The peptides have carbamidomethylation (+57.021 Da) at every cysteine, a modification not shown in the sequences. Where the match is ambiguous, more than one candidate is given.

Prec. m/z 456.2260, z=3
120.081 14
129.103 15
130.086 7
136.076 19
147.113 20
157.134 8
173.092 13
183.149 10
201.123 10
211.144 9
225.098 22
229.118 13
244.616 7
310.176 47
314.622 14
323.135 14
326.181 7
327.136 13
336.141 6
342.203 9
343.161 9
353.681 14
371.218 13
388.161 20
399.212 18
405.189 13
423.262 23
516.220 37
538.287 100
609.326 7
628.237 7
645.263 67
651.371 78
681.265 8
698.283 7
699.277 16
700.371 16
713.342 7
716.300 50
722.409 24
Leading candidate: SHYQEAIDIYK
Assignment confidence: 0.99
Modifications: none
Mass error: -0.2 ppm
Matched intensity: 76%
Bond coverage: 9 of 10
Neutral mass: 1365.656 Da
Peaks accounted for:
- y1, 147.113
- y2, 310.176
- y3, 423.262
- y4, 538.287
- y5, 651.371
- y6, 722.409
- b2, 225.098
- b3, 388.161
- b4, 516.220
- b5, 645.263
- b5++, 323.135
- b6, 716.300
- y1-H2O, 129.103
- y1-NH3, 130.086
- b5-NH3, 628.237
- b5-NH3++, 314.622
- b6-H2O, 698.283
- b6-NH3, 699.277
- internal ID-CO, 201.123
- internal ID, 229.118
- internal IDI, 342.203
- imm(Y), 136.076

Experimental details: Sample details: run type: standard. Fragmentation was done with HCD. Sample: chemically synthesised peptides.